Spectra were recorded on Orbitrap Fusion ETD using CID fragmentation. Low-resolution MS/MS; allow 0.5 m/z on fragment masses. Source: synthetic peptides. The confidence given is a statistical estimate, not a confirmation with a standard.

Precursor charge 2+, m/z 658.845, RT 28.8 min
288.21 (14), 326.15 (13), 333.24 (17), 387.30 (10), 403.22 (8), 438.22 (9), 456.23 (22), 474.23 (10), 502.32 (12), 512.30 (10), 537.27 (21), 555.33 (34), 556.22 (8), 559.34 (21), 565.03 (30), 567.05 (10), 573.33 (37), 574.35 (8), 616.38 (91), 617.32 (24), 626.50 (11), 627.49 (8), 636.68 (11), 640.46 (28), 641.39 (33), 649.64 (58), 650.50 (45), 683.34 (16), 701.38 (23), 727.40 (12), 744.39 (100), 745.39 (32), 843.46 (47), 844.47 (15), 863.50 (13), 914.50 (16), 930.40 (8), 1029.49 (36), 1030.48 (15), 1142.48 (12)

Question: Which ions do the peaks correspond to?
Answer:
* 288.21 = b3
* 403.22 = b4
* 456.23 = b5-H2O
* 474.23 = b5
* 502.32 = y4
* 555.33 = b6-H2O
* 556.22 = b6-H2O isotope
* 559.34 = y5
* 565.03 = y11^2
* 573.33 = b6
* 574.35 = b6 isotope
* 616.38 = y6
* 617.32 = y6 isotope
* 649.64 = precursor-H2O^2
* 683.34 = b7-H2O
* 701.38 = b7
* 727.40 = y7-NH3
* 744.39 = y7
* 745.39 = y7 isotope
* 843.46 = y8
* 844.47 = y8 isotope
* 914.50 = y9
* 1029.49 = y10
* 1030.48 = y10 isotope

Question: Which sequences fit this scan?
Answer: STVDAVQGGRDVL
P(correct): 0.95
Other candidates: none

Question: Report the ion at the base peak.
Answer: Assignment for m/z 744.39: y7, i.e. the last 7 residues (QGGRDVL), charge 1+.

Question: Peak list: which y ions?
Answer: y4, y5, y6, y7, y8, y9, y10 and y11.

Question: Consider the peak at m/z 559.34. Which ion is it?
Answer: Ion: y5. m/z: 559.34. Corresponds to the last 5 residues (GRDVL), charge 1+.

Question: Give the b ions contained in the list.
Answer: b3, b4, b5, b6 and b7.